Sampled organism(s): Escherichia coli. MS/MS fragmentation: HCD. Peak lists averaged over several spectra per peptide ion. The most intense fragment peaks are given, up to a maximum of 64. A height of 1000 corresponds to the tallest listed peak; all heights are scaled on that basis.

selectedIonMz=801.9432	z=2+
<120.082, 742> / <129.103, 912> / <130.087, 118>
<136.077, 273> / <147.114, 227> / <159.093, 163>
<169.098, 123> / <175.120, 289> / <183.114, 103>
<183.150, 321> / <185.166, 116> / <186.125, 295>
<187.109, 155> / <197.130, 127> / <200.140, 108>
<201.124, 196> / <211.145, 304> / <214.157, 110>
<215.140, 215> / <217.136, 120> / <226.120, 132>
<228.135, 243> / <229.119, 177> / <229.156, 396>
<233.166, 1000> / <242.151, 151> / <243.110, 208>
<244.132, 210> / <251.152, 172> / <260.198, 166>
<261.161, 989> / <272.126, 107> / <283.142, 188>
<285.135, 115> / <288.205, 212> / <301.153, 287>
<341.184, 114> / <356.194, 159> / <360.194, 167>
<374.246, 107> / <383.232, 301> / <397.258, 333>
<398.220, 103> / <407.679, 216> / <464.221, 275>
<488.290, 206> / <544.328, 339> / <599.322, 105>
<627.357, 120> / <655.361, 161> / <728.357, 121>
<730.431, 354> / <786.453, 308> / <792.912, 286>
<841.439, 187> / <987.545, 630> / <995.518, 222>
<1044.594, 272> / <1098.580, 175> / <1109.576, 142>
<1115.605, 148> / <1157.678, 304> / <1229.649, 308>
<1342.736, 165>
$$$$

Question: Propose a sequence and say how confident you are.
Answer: LFLNQWASVFHIK 99%

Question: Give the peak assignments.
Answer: 147.114 y1, 260.198 y2, 397.258 y3, 544.328 y4, 730.431 y6, 987.545 y8, 1115.605 y9, 1229.649 y10, 1342.736 y11, 261.161 b2, 374.246 b3, 488.290 b4, 129.103 y1-H2O, 130.087 y1-NH3, 1098.580 y9-NH3, 599.322 b5-NH3, 233.166 a2, 169.098 internal SV-H2O, 187.109 internal SV, 200.140 internal LN-CO, 228.135 internal LN, 243.110 internal NQ, 251.152 internal HI, 285.135 internal FH, 356.194 internal LNQ, 398.220 internal FHI, 120.082 Imm-F, 159.093 Imm-W

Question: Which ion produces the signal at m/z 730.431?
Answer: For m/z 730.431, the assignment is y6: the last 6 residues (SVFHIK), charge 1+.